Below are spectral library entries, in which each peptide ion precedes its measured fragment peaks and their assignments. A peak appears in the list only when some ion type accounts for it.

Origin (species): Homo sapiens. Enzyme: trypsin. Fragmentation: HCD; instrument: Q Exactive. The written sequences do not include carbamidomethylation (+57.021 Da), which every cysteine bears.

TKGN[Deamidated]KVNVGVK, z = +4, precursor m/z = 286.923
84.081 ... 7924 [imm. K-17],
87.056 ... 319 [imm. N],
101.107 ... 215 [imm. K],
129.102 ... 9999 [y1-18],
130.086 ... 4162 [y1-17],
147.113 ... 5043 [y1],
212.139 ... 381 [b2-18],
230.150 ... 499 [b2],
246.181 ... 660 [y2],
301.150 ... 269 [int. KGN[Deamidated]],
303.203 ... 2101 [y3],
306.179 ... 272 [b6-18^2+],
363.694 ... 202 [b7-17^2+],
372.206 ... 186 [b7^2+],
384.188 ... 210 [b4-18],
400.219 ... 353 [int. GN[Deamidated]KV],
402.198 ... 437 [b4],
530.294 ... 210 [b5],
611.354 ... 265 [b6-18],
629.366 ... 207 [b6]
Conf.: 98%

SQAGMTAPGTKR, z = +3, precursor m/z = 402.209
84.045 ... 3357 [imm. Q-17],
84.081 ... 9862 [imm. K-17],
101.071 ... 2572 [imm. Q],
104.053 ... 4003 [imm. M],
112.087 ... 836 [imm. R-17],
158.092 ... 1422 [y1-17],
175.119 ... 9999 [y1],
199.071 ... 809 [b2-17],
216.098 ... 3722 [b2],
279.672 ... 4629 [y5^2+],
461.284 ... 1950 [y4],
541.311 ... 883 [y5-17],
558.337 ... 8934 [y5],
629.376 ... 1899 [y6],
730.421 ... 2264 [y7]
Conf.: 99%

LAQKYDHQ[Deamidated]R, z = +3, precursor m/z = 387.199
84.045 ... 2351 [imm. Q-17],
84.081 ... 4489 [imm. K-17],
86.097 ... 9999 [imm. L/I],
101.071 ... 859 [imm. Q],
110.072 ... 2274 [imm. H],
112.087 ... 535 [imm. R-17],
136.076 ... 2329 [imm. Y],
157.134 ... 1302 [a2],
158.093 ... 343 [y1-17],
175.119 ... 2658 [y1],
185.129 ... 321 [b2],
200.103 ... 690 [int. AQ],
221.114 ... 356 [y3^2+],
286.152 ... 314 [y2-18],
304.161 ... 613 [y2],
424.206 ... 631 [y6^2+],
441.221 ... 2047 [y3],
479.231 ... 544 [y7-18^2+],
479.725 ... 1108 [y7-17^2+],
523.755 ... 337 [y8^2+],
556.250 ... 954 [y4],
719.312 ... 1938 [y5],
847.408 ... 886 [y6]
Conf.: 98%